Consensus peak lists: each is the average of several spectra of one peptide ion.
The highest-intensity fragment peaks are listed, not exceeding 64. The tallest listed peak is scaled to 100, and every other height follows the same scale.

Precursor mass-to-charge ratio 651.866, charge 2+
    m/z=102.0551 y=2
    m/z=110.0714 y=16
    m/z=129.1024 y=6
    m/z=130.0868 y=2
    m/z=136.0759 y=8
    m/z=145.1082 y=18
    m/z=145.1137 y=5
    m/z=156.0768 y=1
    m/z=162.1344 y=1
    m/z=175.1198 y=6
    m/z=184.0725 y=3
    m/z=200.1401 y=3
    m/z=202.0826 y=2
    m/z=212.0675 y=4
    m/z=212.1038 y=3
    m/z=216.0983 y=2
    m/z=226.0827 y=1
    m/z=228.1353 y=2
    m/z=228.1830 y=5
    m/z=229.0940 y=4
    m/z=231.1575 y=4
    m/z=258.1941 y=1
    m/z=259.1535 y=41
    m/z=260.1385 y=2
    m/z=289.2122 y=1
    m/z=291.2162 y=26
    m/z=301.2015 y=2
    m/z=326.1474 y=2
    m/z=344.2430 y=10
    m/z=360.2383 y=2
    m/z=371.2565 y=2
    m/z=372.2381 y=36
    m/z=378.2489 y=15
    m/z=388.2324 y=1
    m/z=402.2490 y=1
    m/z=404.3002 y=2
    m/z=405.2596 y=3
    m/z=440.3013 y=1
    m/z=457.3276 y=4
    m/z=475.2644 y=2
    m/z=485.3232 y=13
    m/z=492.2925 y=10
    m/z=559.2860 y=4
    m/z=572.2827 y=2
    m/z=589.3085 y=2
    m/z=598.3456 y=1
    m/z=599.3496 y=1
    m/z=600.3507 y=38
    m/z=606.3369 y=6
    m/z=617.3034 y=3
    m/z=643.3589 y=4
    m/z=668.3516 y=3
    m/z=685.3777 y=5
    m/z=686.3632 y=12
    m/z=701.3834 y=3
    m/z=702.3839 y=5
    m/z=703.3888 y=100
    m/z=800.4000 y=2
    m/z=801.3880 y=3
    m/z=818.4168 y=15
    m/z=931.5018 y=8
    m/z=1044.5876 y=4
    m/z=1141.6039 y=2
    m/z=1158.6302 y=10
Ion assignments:
mz,ion
291.2162,y1
378.2489,y2
492.2925,y3
606.3369,y4
703.3888,y5
818.4168,y6
931.5018,y7
1044.5876,y8
259.1535,b1
372.2381,b2
485.3232,b3
600.3507,b4
360.2383,y2-H2O
475.2644,y3-NH3
589.3085,y4-NH3
685.3777,y5-H2O
686.3632,y5-NH3
800.4000,y6-H2O
801.3880,y6-NH3
231.1575,a1
344.2430,a2
457.3276,a3
643.3589,p-NH3++
184.0725,int. NS-H2O
202.0826,int. NS
212.1038,int. PN
229.0940,int. NN
326.1474,int. PNN
145.1082,cleaved tag
Leading candidate: (+144.10)-NIIDPNNSK(+144.10)
Reliability: 99%
Other possibilities: -
Mods: an iTRAQ 4-plex tag on the N-terminus and an iTRAQ 4-plex tag on K9
Formula: C50[13C]6H95N15[15N]2O18
Calculated mass: 1301.7183 Da
Explained intensity: 77%
Cleavages seen: 8 of 8

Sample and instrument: The sample was taken from Plasmodium falciparum. Fragmentation technique: HCD.